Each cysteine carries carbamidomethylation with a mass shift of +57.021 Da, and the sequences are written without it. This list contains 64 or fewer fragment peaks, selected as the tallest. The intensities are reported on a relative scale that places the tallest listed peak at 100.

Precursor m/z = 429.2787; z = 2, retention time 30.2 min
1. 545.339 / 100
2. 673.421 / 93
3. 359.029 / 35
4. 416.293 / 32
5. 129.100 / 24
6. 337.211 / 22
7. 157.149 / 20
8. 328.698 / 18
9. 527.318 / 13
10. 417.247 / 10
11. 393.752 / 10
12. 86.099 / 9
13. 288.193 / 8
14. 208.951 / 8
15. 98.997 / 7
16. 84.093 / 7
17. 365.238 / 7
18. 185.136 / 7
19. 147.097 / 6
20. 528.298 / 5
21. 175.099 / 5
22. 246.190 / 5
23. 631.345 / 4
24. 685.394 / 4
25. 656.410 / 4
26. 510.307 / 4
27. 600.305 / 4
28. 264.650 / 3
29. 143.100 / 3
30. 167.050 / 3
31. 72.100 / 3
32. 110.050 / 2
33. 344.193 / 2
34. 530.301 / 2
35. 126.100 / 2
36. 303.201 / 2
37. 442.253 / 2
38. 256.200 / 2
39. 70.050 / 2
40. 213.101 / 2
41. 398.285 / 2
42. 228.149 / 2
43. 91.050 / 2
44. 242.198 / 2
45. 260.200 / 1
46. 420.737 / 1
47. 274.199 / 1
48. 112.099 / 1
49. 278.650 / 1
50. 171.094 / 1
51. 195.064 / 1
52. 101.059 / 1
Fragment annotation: 416.293 = y3 | 545.339 = y4 | 129.100 = y1-H2O | 398.285 = y3-H2O | 656.410 = y5-NH3
Top hit: ALKEIRK
Reliability: 60%
Other possibilities: n/a

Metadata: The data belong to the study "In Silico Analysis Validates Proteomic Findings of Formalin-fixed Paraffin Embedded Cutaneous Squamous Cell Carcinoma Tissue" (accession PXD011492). The specimen is from Homo sapiens. Conditions of this sample: material: skin tissue, formalin-fixed paraffin-embedded, laser-capture microdissected; clinical group: cutaneous squamous cell carcinoma tumor. Digestion enzyme: trypsin. Instrument | LTQ Orbitrap.